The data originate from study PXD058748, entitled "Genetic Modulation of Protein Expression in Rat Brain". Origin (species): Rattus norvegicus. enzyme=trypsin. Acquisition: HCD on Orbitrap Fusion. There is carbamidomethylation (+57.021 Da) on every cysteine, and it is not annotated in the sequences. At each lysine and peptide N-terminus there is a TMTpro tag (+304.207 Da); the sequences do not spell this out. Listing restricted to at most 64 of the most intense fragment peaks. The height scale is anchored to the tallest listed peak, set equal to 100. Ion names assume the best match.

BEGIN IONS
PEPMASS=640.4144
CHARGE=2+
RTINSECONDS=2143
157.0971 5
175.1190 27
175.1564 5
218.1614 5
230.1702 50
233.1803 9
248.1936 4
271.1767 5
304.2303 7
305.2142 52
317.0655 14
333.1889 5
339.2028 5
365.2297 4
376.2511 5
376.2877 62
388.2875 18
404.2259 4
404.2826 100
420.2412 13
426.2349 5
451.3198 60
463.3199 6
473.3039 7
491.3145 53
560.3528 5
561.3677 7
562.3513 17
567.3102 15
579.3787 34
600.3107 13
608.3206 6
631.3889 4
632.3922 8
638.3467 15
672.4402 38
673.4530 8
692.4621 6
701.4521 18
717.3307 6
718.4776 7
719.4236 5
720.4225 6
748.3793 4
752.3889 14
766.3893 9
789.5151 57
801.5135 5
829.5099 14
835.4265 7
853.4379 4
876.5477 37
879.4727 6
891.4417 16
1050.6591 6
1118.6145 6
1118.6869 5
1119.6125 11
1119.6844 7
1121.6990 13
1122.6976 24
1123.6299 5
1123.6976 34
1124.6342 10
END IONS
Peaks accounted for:
305.21  cleaved tag
339.20  internal PIGA
376.29  a(1)
404.28  b(1)
451.32  y(1)
463.32  a(2)
473.30  b(2)-H2O
491.31  b(2)
561.37  y(3)-H2O
562.35  y(3)-NH3
579.38  y(3)
673.45  a(4)
692.46  y(4)
701.45  b(4)
789.52  y(5)
801.51  a(6)
829.51  b(6)
876.55  y(6)
First choice: VSPIGAK
Probability: 0.50
Alternative assignments: VSPLGAK (confidence 0.50)
Mass alone cannot separate the I and L versions.
Precursor neutral mass: 1278.814 Da